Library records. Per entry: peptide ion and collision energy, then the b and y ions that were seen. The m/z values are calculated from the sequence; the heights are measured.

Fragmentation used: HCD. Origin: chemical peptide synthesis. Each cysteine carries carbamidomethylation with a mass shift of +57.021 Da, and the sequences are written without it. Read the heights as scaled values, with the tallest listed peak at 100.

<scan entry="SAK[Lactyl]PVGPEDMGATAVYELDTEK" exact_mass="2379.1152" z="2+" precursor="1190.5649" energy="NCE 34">
<mzs>147.113 159.076 359.193 377.203 492.230 605.314 734.357 897.420 996.488 1067.526 1168.573 1296.632 1427.672</mzs>
<intensities>12 6 100 23 24 13 14 30 16 15 15 25 9</intensities>
<ion>"y1" "b2" "b3" "y3" "y4" "y5" "y6" "y7" "y8" "y9" "y10" "y12" "y13"</ion>
</scan>

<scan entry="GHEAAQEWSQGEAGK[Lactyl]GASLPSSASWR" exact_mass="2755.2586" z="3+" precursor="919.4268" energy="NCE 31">
<mzs>175.119 195.088 198.087 324.130 395.167 395.696 448.230 452.238 466.204 498.712 562.741 606.299 655.773 688.352 691.292 693.331 719.803 723.306 790.384 903.468 924.448 990.500 996.417 1017.487 1061.537 1118.559 1124.476 1291.581 1310.540 1318.675 1375.696 1381.577 1438.598 1446.734 1638.714</mzs>
<intensities>34 9 4 12 9 17 4 5 7 5 3 4 3 9 5 7 7 9 100 28 20 39 1 5 18 37 6 5 8 12 16 17 1 8 3</intensities>
<ion>"y1" "b2" "b4++" "b3" "b4" "y7++" "y3" "y8++" "b5" "b9++" "b10++" "y5" "b12++" "y13++" "b13++" "y6" "b14++" "b7" "y7" "y8" "y18++" "y9" "b9" "y19++" "y10" "y11" "b10" "b25++" "b12" "y12" "y13" "b13" "b14" "y14" "b15"</ion>
</scan>

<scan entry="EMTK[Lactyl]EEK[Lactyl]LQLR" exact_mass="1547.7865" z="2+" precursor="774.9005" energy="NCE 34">
<mzs>175.119 261.090 288.203 416.262 529.346 594.335 729.462 858.504 987.547 1187.663 1288.711</mzs>
<intensities>64 12 30 26 31 6 38 57 100 32 35</intensities>
<ion>"y1" "b2" "y2" "y3" "y4" "y8++" "y5" "y6" "y7" "y8" "y9"</ion>
</scan>

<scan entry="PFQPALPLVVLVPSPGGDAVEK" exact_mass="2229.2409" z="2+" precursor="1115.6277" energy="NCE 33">
<mzs>147.113 245.128 276.155 373.187 375.224 446.261 470.240 541.277 561.288 618.309 654.361 675.331 751.414 772.384 859.416 864.498 956.468 963.566 1055.537 1062.635 1168.621 1175.719 1267.689 1366.758 1479.842 1576.895 1689.979 1858.068</mzs>
<intensities>3 36 3 71 2 9 7 21 2 2 16 2 2 47 6 3 100 3 17 2 10 1 9 3 1 19 1 2</intensities>
<ion>"y1" "b2" "y2" "b3" "y3" "y4" "b4" "b5" "y5" "y6" "b6" "y7" "b7" "y8" "y9" "b8" "y10" "b9" "y11" "b10" "y12" "b11" "y13" "y14" "y15" "y16" "y17" "y19"</ion>
</scan>

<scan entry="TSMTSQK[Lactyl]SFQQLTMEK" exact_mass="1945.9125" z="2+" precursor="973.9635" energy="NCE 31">
<mzs>147.113 189.087 276.155 320.127 407.196 421.175 508.244 621.328 636.266 749.386 836.382 836.389 877.445 923.440 1024.513 1111.545 1311.661 1439.720 1526.752</mzs>
<intensities>92 39 40 27 41 60 44 24 2 22 23 23 25 5 48 100 25 3 44</intensities>
<ion>"y1" "b2" "y2" "b3" "y3" "b4" "y4" "y5" "b6" "y6" "b7" "b14++" "y7" "y15++" "y8" "y9" "y10" "y11" "y12"</ion>
</scan>

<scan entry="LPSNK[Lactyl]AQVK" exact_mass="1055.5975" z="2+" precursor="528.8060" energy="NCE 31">
<mzs>147.113 211.144 246.181 298.176 306.671 323.200 342.190 374.240 380.222 406.219 412.219 423.738 445.277 455.753 472.264 612.335 645.393 683.372 759.436 811.431 846.468 910.499 943.521</mzs>
<intensities>14 8 7 1 1 1 1 4 1 1 1 1 8 1 100 1 4 2 9 2 31 1 16</intensities>
<ion>"y1" "b2" "y2" "b3" "b5++" "y5++" "b6++" "y3" "y6++" "b7++" "b4" "y7++" "y4" "b8++" "y8++" "b5" "y5" "b6" "y6" "b7" "y7" "b8" "y8"</ion>
</scan>

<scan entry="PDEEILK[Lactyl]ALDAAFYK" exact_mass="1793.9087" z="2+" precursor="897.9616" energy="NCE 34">
<mzs>147.113 310.176 457.245 528.282 599.319 669.843 714.346 898.467 1098.583</mzs>
<intensities>7 14 22 12 13 4 6 100 14</intensities>
<ion>"y1" "y2" "y3" "y4" "y5" "b12++" "y6" "y8" "y9"</ion>
</scan>

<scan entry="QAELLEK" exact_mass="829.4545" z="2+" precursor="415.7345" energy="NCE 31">
<mzs>147.113 200.103 251.665 276.155 329.146 351.705 389.239 442.230 502.324 555.314 631.366 684.356 702.403</mzs>
<intensities>100 9 1 59 2 2 71 3 45 2 37 6 20</intensities>
<ion>"y1" "b2" "y4++" "y2" "b3" "y6++" "y3" "b4" "y4" "b5" "y5" "b6" "y6"</ion>
</scan>

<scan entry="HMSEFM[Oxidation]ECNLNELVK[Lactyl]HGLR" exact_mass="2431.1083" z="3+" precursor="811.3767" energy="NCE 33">
<mzs>175.119 241.645 269.107 288.203 341.703 345.224 356.139 390.146 391.238 447.780 454.667 482.283 485.181 569.322 632.250 682.399 779.285 781.468 894.552 908.328 1023.595 1137.637 1250.722 1364.765</mzs>
<intensities>56 17 58 15 17 51 7 15 12 7 13 73 20 8 31 82 40 77 57 31 60 100 25 14</intensities>
<ion>"y1" "y4++" "b2" "y2" "y5++" "y3" "b3" "b6++" "y6++" "y7++" "b7++" "y4" "b4" "y9++" "b5" "y5" "b6" "y6" "y7" "b7" "y8" "y9" "y10" "y11"</ion>
</scan>

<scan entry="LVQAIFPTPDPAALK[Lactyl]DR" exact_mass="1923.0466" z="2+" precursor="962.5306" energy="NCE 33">
<mzs>175.119 213.160 341.218 412.255 490.262 525.340 527.780 578.304 603.346 672.408 674.383 700.364 745.420 842.473 1054.553 1155.600 1252.653 1399.722 1512.806 1583.843</mzs>
<intensities>12 10 30 43 2 9 3 1 2 3 3 4 1 100 13 6 96 51 9 6</intensities>
<ion>"y1" "b2" "b3" "b4" "y3" "b5" "y9++" "y10++" "y4" "b6" "y5" "y12++" "y6" "y7" "y9" "y10" "y11" "y12" "y13" "y14"</ion>
</scan>

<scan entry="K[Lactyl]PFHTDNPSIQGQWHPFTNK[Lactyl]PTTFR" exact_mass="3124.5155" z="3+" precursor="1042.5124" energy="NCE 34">
<mzs>175.119 298.176 322.187 445.245 582.303 621.336 640.835 709.365 798.378 821.452 912.421 935.495 1036.542 1107.558 1164.580 1183.611 1209.590 1272.617 1280.663 1417.722 1522.729 1603.802 1708.808</mzs>
<intensities>20 9 4 21 8 11 5 4 5 5 8 7 11 7 4 6 10 8 100 16 6 5 5</intensities>
<ion>"y1" "b2" "y2" "b3" "b4" "y5" "y10++" "y11++" "b6" "y6" "b7" "y7" "y8" "y18++" "y19++" "y9" "b10" "y21++" "y10" "y11" "b13" "y12" "b14"</ion>
</scan>